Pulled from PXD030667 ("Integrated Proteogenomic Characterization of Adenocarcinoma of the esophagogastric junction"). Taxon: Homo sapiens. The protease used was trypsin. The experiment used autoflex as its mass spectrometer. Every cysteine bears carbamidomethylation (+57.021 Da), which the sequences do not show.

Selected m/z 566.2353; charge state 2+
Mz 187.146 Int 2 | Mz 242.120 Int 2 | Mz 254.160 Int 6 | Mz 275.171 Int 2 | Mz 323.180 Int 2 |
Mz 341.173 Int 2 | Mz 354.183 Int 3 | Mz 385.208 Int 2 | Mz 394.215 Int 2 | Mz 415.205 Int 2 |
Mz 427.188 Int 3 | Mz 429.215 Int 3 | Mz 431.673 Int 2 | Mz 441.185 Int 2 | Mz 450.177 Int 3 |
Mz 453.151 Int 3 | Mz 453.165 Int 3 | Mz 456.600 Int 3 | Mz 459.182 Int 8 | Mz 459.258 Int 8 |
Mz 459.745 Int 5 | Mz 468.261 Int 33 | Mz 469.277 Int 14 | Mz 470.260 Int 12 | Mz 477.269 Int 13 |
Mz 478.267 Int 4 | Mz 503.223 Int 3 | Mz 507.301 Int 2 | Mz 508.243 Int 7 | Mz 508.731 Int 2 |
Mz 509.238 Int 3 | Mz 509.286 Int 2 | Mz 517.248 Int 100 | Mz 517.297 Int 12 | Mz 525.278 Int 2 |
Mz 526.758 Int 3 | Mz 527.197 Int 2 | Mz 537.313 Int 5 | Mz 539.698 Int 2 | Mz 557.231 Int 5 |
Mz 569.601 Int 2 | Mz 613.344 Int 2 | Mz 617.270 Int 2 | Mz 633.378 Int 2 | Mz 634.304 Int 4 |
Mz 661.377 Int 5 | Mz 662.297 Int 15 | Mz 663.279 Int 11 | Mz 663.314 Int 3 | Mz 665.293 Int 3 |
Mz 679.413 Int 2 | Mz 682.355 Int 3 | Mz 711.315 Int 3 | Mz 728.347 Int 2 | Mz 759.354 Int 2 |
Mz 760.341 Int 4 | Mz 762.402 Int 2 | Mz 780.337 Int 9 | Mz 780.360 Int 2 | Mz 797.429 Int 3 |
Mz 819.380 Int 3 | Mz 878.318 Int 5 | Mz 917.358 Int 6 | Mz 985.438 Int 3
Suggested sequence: RPS[+79.9663]ALS[+79.9663]QGR (95%)
Mods: phosphorylation on S3 and phosphorylation on S6; Calculated mass: 1130.4635 Da; Explained intensity: 36%; Backbone bonds with an ion: 3 of 8; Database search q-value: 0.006; Source protein: Platelet glycoprotein Ib alpha chain (GP1BA, P07359); Measured neutral mass: 1130.456 Da; Order taken from the database: R1-P2, A4-L5, S6-R9
Peak assignments:
mz,ion
527.197,y4
711.315,y6
878.318,y7
254.160,b2
429.215,y4-H3PO4
613.344,y6-H3PO4
780.337,y7-H3PO4
323.180,b3-H3PO4
394.215,b4-H3PO4
507.301,b5-H3PO4
517.248,parent-H3PO4++
557.231,parent-H2O++